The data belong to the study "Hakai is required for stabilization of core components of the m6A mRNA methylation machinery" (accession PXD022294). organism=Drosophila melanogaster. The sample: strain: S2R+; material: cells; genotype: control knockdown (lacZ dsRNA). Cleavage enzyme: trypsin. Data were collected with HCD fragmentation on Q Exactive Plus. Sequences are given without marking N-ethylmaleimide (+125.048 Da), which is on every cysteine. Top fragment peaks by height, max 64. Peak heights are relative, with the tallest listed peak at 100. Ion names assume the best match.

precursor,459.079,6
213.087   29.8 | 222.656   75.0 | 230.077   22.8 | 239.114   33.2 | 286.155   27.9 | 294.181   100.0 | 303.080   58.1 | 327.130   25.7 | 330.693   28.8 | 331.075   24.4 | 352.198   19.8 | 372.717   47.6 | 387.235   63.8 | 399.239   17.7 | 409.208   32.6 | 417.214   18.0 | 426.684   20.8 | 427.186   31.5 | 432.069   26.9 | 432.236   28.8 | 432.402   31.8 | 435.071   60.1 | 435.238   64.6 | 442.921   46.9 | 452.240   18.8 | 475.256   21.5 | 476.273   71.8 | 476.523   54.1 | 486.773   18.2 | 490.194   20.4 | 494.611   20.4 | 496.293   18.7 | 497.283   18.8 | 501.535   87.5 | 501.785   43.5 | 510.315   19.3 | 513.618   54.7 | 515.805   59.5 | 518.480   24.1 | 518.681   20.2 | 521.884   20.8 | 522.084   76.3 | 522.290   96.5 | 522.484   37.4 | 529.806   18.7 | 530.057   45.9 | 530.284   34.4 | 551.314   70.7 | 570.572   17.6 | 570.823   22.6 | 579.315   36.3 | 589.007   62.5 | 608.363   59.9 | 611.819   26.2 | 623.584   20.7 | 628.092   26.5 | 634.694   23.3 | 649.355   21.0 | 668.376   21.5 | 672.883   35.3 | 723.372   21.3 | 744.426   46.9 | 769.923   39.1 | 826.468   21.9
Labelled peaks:
mz,ion
222.656,y3^2+
327.130,int(PDN)
330.693,y5^2+
352.198,int(LTH)
387.235,y6^2+
435.071,y23^6+
435.238,y23^6+ 13C
490.194,int(PDNY)
494.611,y13^3+
513.618,y14^3+
515.805,y9^2+
551.314,y15^3+
589.007,y16^3+
608.363,y11^2+
634.694,y17^3+
668.376,y18^3+
672.883,y12^2+
769.923,y14^2+
826.468,y15^2+
Sequences that fit:
1. SGPDNYLTHLIGHEGKGSILSELRR - 0.99
Mods: none | Matched intensity: 34% | Backbone bonds with an ion: 13 of 24 | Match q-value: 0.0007 | Observed mass: 2748.430 Da | Order not shown by the fragments: S1-G2, P3-L7, G15-K16, G17-I19, S21-E22, L23-R25
Further peaks fit a co-eluting peptide: VWLPLYSDIPHHVVR [z=4] - b2 286.155, b3 399.239, b4 496.293, y4 510.315, y6 744.426